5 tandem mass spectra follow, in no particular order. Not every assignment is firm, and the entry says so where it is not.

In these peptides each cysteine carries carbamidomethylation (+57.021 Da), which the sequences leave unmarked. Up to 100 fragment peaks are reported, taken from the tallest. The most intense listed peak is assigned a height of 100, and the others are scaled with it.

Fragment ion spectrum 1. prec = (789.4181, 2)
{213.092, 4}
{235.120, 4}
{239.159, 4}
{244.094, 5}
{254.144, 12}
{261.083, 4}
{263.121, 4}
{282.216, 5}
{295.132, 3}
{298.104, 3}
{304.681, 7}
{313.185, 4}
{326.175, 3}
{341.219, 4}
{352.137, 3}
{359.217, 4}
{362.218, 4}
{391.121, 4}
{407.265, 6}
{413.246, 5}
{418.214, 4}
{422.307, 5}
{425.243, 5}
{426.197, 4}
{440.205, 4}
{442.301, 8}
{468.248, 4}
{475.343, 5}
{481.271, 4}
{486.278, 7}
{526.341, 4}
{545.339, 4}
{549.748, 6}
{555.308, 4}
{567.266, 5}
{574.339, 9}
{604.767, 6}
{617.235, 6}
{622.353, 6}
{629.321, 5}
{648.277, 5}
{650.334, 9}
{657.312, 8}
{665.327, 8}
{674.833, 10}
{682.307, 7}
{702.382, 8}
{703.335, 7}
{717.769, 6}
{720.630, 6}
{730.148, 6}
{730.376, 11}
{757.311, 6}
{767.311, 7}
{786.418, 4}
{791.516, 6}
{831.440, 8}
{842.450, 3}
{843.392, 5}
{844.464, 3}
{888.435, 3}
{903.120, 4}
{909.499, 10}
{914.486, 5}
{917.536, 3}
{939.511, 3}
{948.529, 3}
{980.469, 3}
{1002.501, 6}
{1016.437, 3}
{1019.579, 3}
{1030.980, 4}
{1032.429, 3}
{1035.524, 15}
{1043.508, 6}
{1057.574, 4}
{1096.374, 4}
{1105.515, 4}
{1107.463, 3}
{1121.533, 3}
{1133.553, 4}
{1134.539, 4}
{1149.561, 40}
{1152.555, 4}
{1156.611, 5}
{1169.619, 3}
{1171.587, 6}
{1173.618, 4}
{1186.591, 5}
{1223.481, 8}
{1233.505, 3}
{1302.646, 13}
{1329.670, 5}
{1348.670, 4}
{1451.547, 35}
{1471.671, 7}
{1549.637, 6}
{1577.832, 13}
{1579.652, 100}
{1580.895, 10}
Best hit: KVTLMEEGFNPTVI (40%) or anything else (60%)
Matched peaks: 442.301 -> b4, 665.327 -> b12-H2O^2, 702.382 -> b6, 730.376 -> y7-NH3, 831.440 -> b7, 888.435 -> b8, 1035.524 -> b9, 1149.561 -> b10, 1329.670 -> b12-H2O, 1577.832 -> p

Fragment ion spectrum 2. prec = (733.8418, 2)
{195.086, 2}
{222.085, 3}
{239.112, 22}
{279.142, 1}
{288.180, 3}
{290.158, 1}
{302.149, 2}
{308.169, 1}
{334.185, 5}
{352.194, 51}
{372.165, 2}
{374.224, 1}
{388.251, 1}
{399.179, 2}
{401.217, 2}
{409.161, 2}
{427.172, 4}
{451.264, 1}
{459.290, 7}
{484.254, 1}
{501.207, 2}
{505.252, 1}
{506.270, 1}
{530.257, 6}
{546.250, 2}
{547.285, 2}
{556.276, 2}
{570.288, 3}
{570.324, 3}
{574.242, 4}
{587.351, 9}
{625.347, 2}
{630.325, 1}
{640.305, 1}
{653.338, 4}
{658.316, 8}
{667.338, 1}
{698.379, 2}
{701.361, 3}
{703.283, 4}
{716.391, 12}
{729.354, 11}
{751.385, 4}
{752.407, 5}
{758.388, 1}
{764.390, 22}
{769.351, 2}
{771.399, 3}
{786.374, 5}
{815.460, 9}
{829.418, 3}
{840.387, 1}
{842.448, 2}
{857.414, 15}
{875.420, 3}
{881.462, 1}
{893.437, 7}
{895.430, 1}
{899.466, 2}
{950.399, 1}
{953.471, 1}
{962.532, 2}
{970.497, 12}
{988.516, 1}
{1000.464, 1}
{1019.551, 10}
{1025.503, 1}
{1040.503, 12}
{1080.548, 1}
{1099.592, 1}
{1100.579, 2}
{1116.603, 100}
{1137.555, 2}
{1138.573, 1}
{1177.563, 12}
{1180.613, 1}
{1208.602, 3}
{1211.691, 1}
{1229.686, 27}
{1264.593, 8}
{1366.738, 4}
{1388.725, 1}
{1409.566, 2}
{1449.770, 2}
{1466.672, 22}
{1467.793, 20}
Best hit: AMSHFEPSEYIR (99%)
Calculated monoisotopic mass: 1465.6660 Da
Protein: Aconitate hydratase, mitochondrial (Aco2, Q99KI0)
Matched peaks: 399.179 -> a4, 409.161 -> b4-H2O, 427.172 -> b4, 451.264 -> y3, 546.250 -> a5, 574.242 -> b5, 667.338 -> y5, 703.283 -> b6, 764.390 -> y6, 875.420 -> y7-H2O, 893.437 -> y7, 1040.503 -> y8, 1177.563 -> y9, 1264.593 -> y10, 1466.672 -> p

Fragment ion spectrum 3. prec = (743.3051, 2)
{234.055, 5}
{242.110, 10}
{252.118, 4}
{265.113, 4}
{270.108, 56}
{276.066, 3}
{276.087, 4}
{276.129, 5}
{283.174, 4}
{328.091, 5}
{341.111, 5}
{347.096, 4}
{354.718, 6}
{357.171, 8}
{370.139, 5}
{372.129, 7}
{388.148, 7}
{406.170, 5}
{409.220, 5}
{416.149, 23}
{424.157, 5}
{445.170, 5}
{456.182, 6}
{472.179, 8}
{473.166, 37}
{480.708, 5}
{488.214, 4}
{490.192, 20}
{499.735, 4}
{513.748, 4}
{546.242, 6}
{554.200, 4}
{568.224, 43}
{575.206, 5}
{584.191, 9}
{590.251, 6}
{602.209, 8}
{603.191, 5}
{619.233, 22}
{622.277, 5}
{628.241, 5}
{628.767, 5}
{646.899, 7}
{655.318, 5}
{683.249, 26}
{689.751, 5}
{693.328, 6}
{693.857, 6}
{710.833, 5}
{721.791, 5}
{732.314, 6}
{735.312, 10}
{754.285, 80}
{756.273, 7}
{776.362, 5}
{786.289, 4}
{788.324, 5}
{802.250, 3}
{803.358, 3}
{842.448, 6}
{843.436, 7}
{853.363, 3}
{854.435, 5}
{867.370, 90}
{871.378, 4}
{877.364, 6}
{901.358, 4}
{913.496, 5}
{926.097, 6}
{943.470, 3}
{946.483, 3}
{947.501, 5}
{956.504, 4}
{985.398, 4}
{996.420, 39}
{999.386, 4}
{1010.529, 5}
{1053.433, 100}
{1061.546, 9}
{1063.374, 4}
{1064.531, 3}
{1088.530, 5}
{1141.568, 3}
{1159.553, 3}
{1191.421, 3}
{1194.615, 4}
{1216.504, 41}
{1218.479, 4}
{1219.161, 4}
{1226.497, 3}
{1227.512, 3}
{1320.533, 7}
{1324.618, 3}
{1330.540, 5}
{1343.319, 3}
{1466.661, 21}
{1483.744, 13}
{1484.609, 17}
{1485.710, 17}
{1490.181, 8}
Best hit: (+26)-ENYGELADCCTK (85%) or anything else (15%)
Calculated monoisotopic mass: 1484.5912 Da
Protein: Albumin (Alb, P07724)
Matched peaks: 242.110 -> a2, 270.108 -> b2, 276.066 -> internal DC, 416.149 -> b3-NH3, 472.179 -> b4-H2O, 473.166 -> b4-NH3, 490.192 -> b4, 568.224 -> y4, 602.209 -> b5-NH3, 619.233 -> b5, 683.249 -> y5, 732.314 -> b6, 754.285 -> y6, 803.358 -> b7, 867.370 -> y7, 901.358 -> b8-NH3, 996.420 -> y8, 1053.433 -> y9, 1216.504 -> y10, 1330.540 -> y11

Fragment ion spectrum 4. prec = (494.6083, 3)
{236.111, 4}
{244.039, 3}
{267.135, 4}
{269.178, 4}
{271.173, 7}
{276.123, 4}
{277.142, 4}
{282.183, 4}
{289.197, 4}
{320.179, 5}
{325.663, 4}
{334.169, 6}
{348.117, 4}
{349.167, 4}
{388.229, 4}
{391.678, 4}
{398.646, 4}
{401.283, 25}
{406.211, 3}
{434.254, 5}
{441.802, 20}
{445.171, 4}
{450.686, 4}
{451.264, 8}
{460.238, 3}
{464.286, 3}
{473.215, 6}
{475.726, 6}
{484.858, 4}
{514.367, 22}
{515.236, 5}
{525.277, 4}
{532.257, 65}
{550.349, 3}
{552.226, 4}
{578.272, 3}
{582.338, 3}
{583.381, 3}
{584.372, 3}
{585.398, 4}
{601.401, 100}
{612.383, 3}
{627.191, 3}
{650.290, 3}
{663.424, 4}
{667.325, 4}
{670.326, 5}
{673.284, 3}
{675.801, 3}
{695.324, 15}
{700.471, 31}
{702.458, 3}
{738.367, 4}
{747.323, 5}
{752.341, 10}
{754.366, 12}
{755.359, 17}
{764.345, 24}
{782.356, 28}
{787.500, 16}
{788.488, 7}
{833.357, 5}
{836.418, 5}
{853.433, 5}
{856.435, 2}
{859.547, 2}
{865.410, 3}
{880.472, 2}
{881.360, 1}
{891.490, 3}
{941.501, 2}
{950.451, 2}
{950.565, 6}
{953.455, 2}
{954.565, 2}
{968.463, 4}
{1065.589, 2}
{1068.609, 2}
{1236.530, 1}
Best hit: (+26)-RHPDYSVSLLLR (90%)
Calculated monoisotopic mass: 1480.8150 Da
Protein: Albumin (Alb, P07724)
Matched peaks: 271.173 -> y2-NH3, 320.179 -> b2, 391.678 -> b6^2, 401.283 -> y3, 475.726 -> b8-H2O^2, 514.367 -> y4, 515.236 -> b4-NH3, 532.257 -> b4, 583.381 -> y5-H2O, 584.372 -> y5-NH3, 601.401 -> y5, 667.325 -> a5, 695.324 -> b5, 700.471 -> y6, 764.345 -> b6-H2O, 782.356 -> b6, 787.500 -> y7, 950.451 -> b8-H2O, 950.565 -> y8, 968.463 -> b8, 1065.589 -> y9

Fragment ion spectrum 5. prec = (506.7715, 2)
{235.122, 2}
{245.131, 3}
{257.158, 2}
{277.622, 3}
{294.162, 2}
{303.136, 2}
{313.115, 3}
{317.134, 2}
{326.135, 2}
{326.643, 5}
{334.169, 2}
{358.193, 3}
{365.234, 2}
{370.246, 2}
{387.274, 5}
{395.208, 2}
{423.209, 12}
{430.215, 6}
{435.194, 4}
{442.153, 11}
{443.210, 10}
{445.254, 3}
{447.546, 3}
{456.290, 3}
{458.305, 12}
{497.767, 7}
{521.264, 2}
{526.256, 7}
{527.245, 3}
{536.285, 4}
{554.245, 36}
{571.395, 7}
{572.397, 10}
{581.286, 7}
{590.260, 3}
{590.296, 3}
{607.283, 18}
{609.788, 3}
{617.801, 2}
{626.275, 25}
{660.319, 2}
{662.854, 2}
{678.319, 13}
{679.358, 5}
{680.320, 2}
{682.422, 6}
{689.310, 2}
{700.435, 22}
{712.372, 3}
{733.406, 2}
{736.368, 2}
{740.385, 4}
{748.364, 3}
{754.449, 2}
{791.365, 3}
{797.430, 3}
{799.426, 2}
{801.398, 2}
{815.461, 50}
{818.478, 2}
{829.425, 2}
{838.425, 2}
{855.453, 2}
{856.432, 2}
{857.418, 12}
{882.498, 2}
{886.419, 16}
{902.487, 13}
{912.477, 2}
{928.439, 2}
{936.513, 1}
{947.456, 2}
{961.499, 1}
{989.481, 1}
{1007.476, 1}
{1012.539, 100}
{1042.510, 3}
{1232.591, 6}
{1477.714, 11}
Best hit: QS(-h2o)DELALVR (55%) or anything else (45%)
Matched peaks: 257.158 -> y2-NH3, 313.115 -> b3, 370.246 -> y3-NH3, 387.274 -> y3, 442.153 -> b4, 458.305 -> y4, 497.767 -> p-H2O^2, 571.395 -> y5, 626.275 -> b6, 682.422 -> y6-H2O, 700.435 -> y6, 815.461 -> y7, 838.425 -> b8, 1012.539 -> p

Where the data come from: Species of origin: Mus musculus. The proteins underwent trypsin digestion. Mass spectrometer: timsTOF Pro. Fragment peaks have been charge-reduced to 1+ wherever their charge could be determined.